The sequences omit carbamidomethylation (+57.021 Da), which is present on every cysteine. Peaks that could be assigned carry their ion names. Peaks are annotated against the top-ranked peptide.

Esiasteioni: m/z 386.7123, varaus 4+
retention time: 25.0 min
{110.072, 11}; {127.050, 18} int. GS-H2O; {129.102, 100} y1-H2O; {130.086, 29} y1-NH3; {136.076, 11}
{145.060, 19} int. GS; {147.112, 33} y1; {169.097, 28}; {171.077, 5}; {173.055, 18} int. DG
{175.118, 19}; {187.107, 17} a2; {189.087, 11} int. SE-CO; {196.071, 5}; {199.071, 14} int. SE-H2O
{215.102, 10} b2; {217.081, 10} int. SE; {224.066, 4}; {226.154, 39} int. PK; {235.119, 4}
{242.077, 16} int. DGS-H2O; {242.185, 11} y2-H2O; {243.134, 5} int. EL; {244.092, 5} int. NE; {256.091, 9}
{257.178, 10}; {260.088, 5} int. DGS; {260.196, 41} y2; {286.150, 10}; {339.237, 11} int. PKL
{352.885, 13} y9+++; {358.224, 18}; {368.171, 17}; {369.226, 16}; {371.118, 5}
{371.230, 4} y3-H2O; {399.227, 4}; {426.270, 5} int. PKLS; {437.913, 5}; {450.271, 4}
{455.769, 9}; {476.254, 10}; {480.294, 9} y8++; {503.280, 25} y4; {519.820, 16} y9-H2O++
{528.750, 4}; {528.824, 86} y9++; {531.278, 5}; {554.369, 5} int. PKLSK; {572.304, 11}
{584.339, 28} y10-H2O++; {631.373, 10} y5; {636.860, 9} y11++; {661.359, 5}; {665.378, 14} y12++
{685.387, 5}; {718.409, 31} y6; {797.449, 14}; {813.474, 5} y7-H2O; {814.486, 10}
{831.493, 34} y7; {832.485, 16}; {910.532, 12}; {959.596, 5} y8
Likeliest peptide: VDGSEPKLSKNELK, 0.99
Monoisotopic mass: 1542.8253 Da
Precursor error: -3.4 ppm
Intensity explained: 71%
From protein: Lysine--tRNA ligase (KARS1, Q15046)
Protein positions: 11-24
Protein's organism: Homo sapiens
Order taken from the database: V1-D2, S4-E5, N11-E12

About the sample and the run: Material from Homo sapiens was analysed. Digestion was done with trypsin. Fragmentation technique: HCD.